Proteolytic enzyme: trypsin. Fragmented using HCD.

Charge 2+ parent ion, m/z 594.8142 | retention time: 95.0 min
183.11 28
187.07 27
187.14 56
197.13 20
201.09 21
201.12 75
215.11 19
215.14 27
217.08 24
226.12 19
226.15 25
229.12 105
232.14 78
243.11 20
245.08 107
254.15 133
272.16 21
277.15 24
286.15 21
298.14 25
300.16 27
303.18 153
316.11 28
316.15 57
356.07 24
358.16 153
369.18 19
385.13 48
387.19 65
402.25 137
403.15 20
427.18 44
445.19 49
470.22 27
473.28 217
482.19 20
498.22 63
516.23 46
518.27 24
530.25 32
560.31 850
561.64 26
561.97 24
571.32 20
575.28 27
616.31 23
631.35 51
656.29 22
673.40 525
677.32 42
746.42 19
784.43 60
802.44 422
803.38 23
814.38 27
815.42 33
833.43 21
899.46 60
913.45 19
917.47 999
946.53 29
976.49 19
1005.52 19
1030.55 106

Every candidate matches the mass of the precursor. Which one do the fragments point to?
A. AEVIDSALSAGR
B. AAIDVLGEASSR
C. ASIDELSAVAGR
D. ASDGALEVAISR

Answer: C, ASIDELSAVAGR. Matches among the b and y ions: 4 for A, 0 for B, 12 for C and 2 for D.

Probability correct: 99%
Explained peaks:
183.11 internal SI-H2O
201.12 internal SI
215.11 y2-NH3
217.08 internal DE-CO
229.12 internal ID
232.14 y2
245.08 internal DE
254.15 b3-H2O
272.16 b3
286.15 y3-NH3
298.14 internal SID-H2O
303.18 y3
316.15 internal SID
358.16 internal IDE
369.18 b4-H2O
387.19 b4
402.25 y4
445.19 internal SIDE
473.28 y5
498.22 b5-H2O
516.23 b5
560.31 y6
673.40 y7
784.43 y8-H2O
802.44 y8
899.46 y9-H2O
917.47 y9
1030.55 y10
Apparently also in the isolation window: YIVHFPEER/2 at m/z 595.30, with b2 277.15, y4 530.25, y5 677.32, y6 814.38, y7 913.45